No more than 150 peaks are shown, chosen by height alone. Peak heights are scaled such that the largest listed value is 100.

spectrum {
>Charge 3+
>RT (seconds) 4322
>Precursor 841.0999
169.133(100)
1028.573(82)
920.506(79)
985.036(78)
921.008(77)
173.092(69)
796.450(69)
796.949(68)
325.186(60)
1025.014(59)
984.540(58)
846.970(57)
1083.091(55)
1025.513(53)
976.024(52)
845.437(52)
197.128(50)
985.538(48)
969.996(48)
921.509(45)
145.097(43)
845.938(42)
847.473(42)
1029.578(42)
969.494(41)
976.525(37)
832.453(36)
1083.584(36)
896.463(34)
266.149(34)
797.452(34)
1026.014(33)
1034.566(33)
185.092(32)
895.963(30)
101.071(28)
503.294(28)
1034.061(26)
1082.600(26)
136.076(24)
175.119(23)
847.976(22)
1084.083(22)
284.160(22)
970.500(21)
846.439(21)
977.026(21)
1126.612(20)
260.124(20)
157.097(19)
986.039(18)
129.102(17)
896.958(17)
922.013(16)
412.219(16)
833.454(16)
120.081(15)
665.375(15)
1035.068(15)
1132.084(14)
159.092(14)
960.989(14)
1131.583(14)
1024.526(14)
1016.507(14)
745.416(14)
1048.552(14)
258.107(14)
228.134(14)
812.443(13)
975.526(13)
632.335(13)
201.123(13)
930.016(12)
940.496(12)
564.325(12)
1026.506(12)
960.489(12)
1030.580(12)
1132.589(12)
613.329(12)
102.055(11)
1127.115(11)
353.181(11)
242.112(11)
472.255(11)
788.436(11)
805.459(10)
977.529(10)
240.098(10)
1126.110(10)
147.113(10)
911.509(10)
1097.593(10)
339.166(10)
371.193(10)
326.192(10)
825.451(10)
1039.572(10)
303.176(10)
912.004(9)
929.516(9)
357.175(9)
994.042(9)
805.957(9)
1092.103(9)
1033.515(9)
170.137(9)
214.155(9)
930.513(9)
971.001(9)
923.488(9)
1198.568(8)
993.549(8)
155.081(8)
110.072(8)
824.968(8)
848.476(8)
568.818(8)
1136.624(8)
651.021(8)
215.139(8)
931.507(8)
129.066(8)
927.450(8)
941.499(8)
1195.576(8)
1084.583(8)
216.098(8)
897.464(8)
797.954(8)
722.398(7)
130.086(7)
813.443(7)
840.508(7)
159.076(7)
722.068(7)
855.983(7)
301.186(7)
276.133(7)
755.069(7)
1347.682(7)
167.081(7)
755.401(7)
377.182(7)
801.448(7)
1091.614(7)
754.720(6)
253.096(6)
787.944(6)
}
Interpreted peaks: 175.119 y_1 +R | 303.176 y_3 +GA | 503.294 y_5 +SL | 632.335 y_6 +E | 745.416 y_7 +L | 832.453 y_8 +S | 1028.573 y_10 +PV | 1195.576 y_11 +S(ph) | 895.963 y_16++ | 969.494 y_17++ +F | 1033.515 y_18++ +Q | 1131.583 y_20++ +PV | 173.092 b_2 +TA | 260.124 b_3 +S | 357.175 b_4 +P | 1097.593 y_11-H3PO4 | 796.450 y_15-H3PO4++ | 846.970 y_16-H3PO4++ | 920.506 y_17-H3PO4++ | 960.489 y_17-H2O++ | 984.540 y_18-H3PO4++ | 1024.526 y_18-H2O++ | 1025.014 y_18-NH3++ | 1034.061 y_19-H3PO4++ | 1082.600 y_20-H3PO4++ | 1126.110 y_21-H3PO4++ | 155.081 b_2-H2O | 242.112 b_3-H2O | 339.166 b_4-H2O | 145.097 a_2 | 129.066 internal-GA | 157.097 internal-SP-CO | 159.076 internal-AS | 167.081 internal-SP-H2O | 169.133 internal-PV-CO | 185.092 internal-SP | 197.128 internal-PV | 201.123 internal-SL | 228.134 internal-VQ | 266.149 internal-SPV-H2O | 276.133 internal-QF | 284.160 internal-SPV | 325.186 internal-PVQ | 377.182 internal-QFT | 412.219 internal-SPVQ | 472.255 internal-PVQF | 101.071 imm. Q | 102.055 imm. E | 120.081 imm. F | 170.137 internal-PV-CO 13C | 326.192 internal-PVQ 13C | 796.949 y_15-H3PO4++ 13C | 797.452 y_15-H3PO4++ 13C2 | 797.954 y_15-H3PO4++ 13C3 | 833.454 y_8 13C | 847.473 y_16-H3PO4++ 13C | 847.976 y_16-H3PO4++ 13C2 | 848.476 y_16-H3PO4++ 13C3 | 896.463 y_16++ 13C | 896.958 y_16++ 13C2 | 897.464 y_16++ 13C3 | 921.008 y_17-H3PO4++ 13C | 921.509 y_17-H3PO4++ 13C2 | 922.013 y_17-H3PO4++ 13C3 | 960.989 y_17-H2O++ 13C | 969.996 y_17++ 13C | 970.500 y_17++ 13C2 | 971.001 y_17++ 13C3 | 985.036 y_18-H3PO4++ 13C | 985.538 y_18-H3PO4++ 13C2 | 986.039 y_18-H3PO4++ 13C3 | 1025.513 y_18-NH3++ 13C | 1026.014 y_18-NH3++ 13C2 | 1029.578 y_10 13C | 1030.580 y_10 13C2 | 1034.566 y_19-H3PO4++ 13C | 1035.068 y_19-H3PO4++ 13C2 | 1126.612 y_21-H3PO4++ 13C | 1127.115 y_21-H3PO4++ 13C2 | 1132.084 y_20++ 13C | 1132.589 y_20++ 13C2
Proposed peptides:
1. TASPVQFTPQRIS(ph)PVSLESLGAR (firm)
PTMs: phosphorylation on S13
Elemental formula: C107H178N31O37P
Error: +1.6 ppm
Explained intensity: 71%
Backbone bonds with an ion: 14 of 22
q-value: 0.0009
Measured neutral mass: 2520.278 Da

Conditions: Species sampled: Drosophila melanogaster. The protease here was trypsin. Tandem mass spectra were obtained on Q Exactive by means of HCD fragmentation.